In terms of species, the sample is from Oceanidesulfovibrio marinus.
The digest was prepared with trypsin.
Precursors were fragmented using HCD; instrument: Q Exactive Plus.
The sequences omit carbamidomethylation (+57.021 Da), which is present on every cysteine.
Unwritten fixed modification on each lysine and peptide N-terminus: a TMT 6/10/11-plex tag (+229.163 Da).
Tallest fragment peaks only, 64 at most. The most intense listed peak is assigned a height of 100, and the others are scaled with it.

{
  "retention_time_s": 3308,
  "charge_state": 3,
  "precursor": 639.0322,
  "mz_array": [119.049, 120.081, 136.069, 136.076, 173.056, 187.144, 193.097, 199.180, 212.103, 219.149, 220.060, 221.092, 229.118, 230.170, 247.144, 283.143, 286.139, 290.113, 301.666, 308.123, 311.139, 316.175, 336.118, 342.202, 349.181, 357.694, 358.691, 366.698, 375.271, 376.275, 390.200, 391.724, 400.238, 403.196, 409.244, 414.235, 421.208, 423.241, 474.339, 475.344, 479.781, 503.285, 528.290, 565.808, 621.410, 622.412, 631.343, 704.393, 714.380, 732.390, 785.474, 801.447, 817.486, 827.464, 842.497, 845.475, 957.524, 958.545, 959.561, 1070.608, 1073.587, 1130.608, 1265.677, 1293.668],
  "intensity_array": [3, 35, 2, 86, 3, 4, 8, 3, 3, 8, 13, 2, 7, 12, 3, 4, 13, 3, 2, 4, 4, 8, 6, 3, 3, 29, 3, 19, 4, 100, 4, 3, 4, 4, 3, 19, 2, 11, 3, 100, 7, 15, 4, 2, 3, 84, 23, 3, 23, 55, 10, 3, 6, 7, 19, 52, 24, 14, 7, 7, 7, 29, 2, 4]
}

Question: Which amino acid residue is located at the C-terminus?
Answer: K, that is, lysine.

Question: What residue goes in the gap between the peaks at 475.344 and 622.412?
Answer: Difference 147.068, in line with phenylalanine (F) (residue mass 147.068).

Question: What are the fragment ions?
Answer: 120.081 immonium F; 136.076 immonium Y; 173.056 int. DG; 193.097 int. GY-CO; 219.149 int. FV-CO; 221.092 int. GY; 229.118 int. ID; 230.170 tag ion; 247.144 int. FV; 283.143 int. YF-CO; 286.139 int. IDG; 311.139 int. YF; 336.118 int. DGY; 342.202 int. LID; 376.275 y1; 390.200 b1; 475.344 y2; 503.285 b2; 622.412 y3; 631.343 b3; 704.393 a4; 714.380 b4-H2O; 732.390 b4; 785.474 y4; 827.464 b5-H2O; 842.497 y5; 845.475 b5; 957.524 y6; 1070.608 y7; 1073.587 b7; 1130.608 b8; 1265.677 a9; 1293.668 b9

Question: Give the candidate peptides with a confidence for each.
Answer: CIQTLIDGYFVK (99%)